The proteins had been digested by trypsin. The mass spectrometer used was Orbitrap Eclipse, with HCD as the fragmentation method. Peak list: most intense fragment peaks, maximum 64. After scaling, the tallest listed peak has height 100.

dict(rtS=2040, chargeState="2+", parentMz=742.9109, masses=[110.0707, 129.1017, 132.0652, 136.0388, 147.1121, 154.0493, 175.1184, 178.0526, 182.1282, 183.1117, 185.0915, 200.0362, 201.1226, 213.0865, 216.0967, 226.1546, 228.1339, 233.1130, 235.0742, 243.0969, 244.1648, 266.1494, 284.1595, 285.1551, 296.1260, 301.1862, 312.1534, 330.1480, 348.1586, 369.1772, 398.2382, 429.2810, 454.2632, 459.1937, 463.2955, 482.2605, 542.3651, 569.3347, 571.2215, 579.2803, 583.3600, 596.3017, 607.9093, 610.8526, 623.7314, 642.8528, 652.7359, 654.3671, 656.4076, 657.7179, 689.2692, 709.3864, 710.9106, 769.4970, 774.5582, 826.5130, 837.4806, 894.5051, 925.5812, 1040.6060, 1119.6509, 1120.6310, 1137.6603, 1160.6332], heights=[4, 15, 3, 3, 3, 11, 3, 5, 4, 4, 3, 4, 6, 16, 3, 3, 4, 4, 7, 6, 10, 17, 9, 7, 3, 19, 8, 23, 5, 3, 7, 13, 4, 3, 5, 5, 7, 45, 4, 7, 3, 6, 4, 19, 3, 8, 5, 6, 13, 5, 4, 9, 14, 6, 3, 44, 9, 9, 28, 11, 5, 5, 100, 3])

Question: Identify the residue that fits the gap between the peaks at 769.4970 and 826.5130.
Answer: Spacing 57.0160 -> glycine (G), residue mass 57.0215.

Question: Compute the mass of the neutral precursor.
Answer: In daltons, 1483.807, from (m/z − 1.00728) × 2.

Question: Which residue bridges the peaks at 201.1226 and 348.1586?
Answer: Delta = 147.0360; match: methionine (M) with oxidation (residue mass 147.0354).

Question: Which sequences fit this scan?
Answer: ISM[+15.9949]PDVGLNLKGPK [99%]

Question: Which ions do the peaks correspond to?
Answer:
| m/z | ion |
|---|---|
| 129.1017 | y1-H2O |
| 147.1121 | y1 |
| 183.1117 | b2-H2O |
| 185.0915 | int. PD-CO |
| 201.1226 | b2 |
| 213.0865 | int. PD |
| 226.1546 | y2-H2O |
| 228.1339 | int. LN |
| 235.0742 | int. SM[+15.9949] |
| 244.1648 | y2 |
| 284.1595 | y3-NH3 |
| 285.1551 | int. GLN |
| 301.1862 | y3 |
| 312.1534 | int. PDV |
| 330.1480 | b3-H2O |
| 348.1586 | b3 |
| 369.1772 | int. PDVG |
| 398.2382 | int. GLNL |
| 429.2810 | y4 |
| 463.2955 | y9++ |
| 482.2605 | int. PDVGL |
| 542.3651 | y5 |
| 569.3347 | y11++ |
| 596.3017 | int. PDVGLN |
| 610.8526 | y12-CH4SO++ |
| 642.8528 | y12++ |
| 656.4076 | y6 |
| 710.9106 | p-CH4SO++ |
| 769.4970 | y7 |
| 826.5130 | y8 |
| 925.5812 | y9 |
| 1040.6060 | y10 |
| 1119.6509 | y11-H2O |
| 1120.6310 | y11-NH3 |
| 1137.6603 | y11 |

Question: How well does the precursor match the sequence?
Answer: A theoretical m/z of 742.9107 puts the error at +0.3 ppm.

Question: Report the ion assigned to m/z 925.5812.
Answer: That's y9 at m/z 925.5812, in other words the last 9 residues (VGLNLKGPK), charge 1+.